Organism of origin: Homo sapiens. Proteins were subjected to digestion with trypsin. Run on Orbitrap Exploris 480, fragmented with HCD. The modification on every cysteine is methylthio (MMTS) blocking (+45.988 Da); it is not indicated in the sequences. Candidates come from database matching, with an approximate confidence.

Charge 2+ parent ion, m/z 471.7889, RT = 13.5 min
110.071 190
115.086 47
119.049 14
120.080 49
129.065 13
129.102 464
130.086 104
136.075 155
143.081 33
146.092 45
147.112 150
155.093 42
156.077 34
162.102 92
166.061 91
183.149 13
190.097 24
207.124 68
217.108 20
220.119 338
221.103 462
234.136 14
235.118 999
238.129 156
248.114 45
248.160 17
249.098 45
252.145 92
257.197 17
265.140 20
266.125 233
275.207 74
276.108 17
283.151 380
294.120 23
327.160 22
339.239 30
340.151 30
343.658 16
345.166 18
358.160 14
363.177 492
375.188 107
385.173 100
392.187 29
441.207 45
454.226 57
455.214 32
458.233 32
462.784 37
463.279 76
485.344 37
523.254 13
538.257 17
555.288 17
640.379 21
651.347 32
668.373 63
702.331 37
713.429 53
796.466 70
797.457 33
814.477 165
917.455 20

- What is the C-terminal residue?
  The residue is lysine (K).

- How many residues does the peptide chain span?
  A total of 8 residues.

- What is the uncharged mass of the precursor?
  The m/z less the proton mass (1.00728), all multiplied by 2, is 941.563 Da.

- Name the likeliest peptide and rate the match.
  KTNNPIKK 0.99

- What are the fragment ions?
  147.112 = y_1, 275.207 = y_2, 485.344 = y_4, 713.429 = y_6, 814.477 = y_7, 458.233 = b_4, 555.288 = b_5, 668.373 = b_6, 796.466 = b_7, 129.102 = y_1-H2O, 130.086 = y_1-NH3, 257.197 = y_2-H2O, 797.457 = y_7-NH3, 441.207 = b_4-NH3, 538.257 = b_5-NH3, 651.347 = b_6-NH3, 640.379 = a_6, 462.784 = p-H2O(2+), 463.279 = p-NH3(2+)

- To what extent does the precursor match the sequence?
  The mass error is -2.7 ppm, as the calculated m/z is 471.7902.

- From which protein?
  LINE-1 retrotransposable element ORF2 protein (O00370), residues 1064 to 1071.

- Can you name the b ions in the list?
  b4, b5, b6 and b7.